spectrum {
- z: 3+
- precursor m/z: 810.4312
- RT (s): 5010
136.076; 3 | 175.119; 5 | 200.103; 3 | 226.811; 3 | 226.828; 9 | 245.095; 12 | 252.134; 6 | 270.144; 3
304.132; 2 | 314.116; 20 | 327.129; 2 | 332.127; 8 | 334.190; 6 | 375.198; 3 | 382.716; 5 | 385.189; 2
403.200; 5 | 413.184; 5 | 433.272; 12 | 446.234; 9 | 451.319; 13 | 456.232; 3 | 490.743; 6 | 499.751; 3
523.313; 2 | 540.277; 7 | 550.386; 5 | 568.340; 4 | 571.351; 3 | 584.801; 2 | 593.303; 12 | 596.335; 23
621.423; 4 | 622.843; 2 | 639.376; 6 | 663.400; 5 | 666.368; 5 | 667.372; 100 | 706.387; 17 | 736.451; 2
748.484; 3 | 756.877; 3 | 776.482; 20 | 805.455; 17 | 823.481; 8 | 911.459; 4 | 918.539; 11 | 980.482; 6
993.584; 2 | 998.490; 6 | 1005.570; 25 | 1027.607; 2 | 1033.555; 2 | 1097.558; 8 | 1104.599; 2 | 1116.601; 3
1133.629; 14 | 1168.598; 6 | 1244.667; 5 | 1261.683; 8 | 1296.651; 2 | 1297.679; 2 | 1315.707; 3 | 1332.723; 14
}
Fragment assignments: 136.076 immonium Y | 175.119 y1 | 200.103 AQ internal | 245.095 PM[+15.9949] internal | 314.116 PM[+15.9949]S-H2O internal | 332.127 PM[+15.9949]S internal | 375.198 y3 | 433.272 b1 | 446.234 y4 | 568.340 a2 | 593.303 y5 | 596.335 b2 | 639.376 a3 | 667.372 b3 | 706.387 y6 | 805.455 y7 | 911.459 b5 | 918.539 y8 | 980.482 b6-H2O | 998.490 b6 | 1005.570 y9 | 1033.555 b7-CH4SO | 1097.558 b7 | 1104.599 b8-CH4SO | 1116.601 y10-NH3 | 1133.629 y10 | 1168.598 b8 | 1244.667 y11-NH3 | 1261.683 y11 | 1296.651 b9 | 1315.707 y12-NH3 | 1332.723 y12
Best candidate: [+304.2071]-QYAPM[+15.9949]SVAQQSLVLFAAER
Conf.: 99%
Modified residues: a TMTpro tag on the N-terminus and oxidation on M5 | Molecular formula: C102[13C]7H174N26[15N]2O32S | Explained intensity: 71% | Cleavages seen: 16 of 18 | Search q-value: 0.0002
Probable co-eluting peptide: [+304.2071]-ITSGLPATLGGYGISDAVK[+304.2071]/3 at m/z 810.14, with 451.319 y1 | 550.386 y2 | 621.423 y3 | 663.400 b4 | 736.451 y4 | 776.482 b5 | 823.481 y5 | 993.584 y7

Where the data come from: Peptides were produced with trypsin as the protease. Acquisition was done on Orbitrap Fusion Lumos.